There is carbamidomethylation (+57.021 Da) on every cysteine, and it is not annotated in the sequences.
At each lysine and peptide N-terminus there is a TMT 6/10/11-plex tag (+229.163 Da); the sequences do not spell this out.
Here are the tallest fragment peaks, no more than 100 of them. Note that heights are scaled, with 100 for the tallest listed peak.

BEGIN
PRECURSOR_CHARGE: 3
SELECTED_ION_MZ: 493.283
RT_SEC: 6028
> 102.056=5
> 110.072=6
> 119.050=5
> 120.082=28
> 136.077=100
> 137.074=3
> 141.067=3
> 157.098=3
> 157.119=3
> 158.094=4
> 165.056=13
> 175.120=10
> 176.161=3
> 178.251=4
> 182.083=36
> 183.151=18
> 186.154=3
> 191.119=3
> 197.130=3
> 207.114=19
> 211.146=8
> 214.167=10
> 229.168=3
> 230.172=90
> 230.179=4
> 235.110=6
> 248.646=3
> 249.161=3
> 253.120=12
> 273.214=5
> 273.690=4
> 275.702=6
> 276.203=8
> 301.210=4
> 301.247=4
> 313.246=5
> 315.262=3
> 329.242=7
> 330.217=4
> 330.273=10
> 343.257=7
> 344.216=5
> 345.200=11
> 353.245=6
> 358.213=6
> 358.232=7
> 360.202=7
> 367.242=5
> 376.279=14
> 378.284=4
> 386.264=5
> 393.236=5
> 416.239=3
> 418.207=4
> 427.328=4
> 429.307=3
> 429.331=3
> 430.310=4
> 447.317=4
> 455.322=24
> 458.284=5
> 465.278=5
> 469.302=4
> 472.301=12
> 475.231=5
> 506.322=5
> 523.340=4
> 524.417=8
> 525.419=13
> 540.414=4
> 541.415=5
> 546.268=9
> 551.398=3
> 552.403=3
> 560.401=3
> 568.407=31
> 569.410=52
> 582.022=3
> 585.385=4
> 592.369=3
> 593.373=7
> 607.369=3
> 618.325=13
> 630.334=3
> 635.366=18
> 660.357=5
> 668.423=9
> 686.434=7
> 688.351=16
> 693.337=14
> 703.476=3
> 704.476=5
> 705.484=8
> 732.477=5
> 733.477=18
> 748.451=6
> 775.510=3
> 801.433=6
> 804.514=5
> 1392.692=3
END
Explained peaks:
- intact tag, 230.17
- immonium F, 120.08
- y6, 693.34
- b2, 472.30
- y1, 175.12
- b4-18, 668.42
- y5, 546.27
- b4, 686.43
- b1, 343.26
- y3, 360.20
- y4, 475.23
- immonium E, 102.06
- b3, 585.39
- y1-17, 158.09
- a1, 315.26
Peptide call: IELTVFADNAR
Estimated probability: 0.90
Formula: C63[13C]4H109N16[15N]O20; Monoisotopic mass: 1476.8139 Da; Share of listed intensity explained: 23%; Cleavages seen: 9 of 10; From protein: GCN5-related N-acetyltransferase (Dhaf_1377, B8G2B5); Neutral mass: 1476.827 Da; Residues the ladder does not order: N9-A10

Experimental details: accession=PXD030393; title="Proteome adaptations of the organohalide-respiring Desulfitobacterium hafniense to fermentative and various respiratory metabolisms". Sample from Desulfitobacterium hafniense DCB-2. Recorded for this sample: strain: DCB-2; material: cells; extract: OFF-Gel peptide fraction; fraction: 01. Peptides were generated by digestion with trypsin. MS instrument: Orbitrap Fusion Lumos | fragmentation: HCD.